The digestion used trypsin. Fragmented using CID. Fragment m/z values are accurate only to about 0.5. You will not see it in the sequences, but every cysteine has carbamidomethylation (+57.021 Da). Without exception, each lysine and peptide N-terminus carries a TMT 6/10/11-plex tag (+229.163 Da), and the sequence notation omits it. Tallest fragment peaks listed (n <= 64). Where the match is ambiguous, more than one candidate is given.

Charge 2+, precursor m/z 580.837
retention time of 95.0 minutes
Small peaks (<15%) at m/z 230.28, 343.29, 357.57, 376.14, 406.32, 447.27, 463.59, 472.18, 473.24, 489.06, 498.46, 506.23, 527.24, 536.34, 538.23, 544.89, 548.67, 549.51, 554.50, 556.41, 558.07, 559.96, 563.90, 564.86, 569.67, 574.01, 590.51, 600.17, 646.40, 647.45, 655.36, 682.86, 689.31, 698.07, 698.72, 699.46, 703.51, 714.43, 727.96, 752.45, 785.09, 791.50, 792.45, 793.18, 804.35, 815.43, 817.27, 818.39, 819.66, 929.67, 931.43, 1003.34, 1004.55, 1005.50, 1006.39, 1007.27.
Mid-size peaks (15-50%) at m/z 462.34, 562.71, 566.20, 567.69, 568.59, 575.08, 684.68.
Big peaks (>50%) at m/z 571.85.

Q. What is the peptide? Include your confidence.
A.
* IEVLMNGR [98%]

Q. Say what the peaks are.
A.
- 343.29: b1
- 472.18: b2
- 473.24: b2 M+1
- 571.85: precursor-H2O++
- 689.31: y6
- 815.43: b5
- 818.39: y7
- 929.67: b6

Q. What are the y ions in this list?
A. y6 and y7.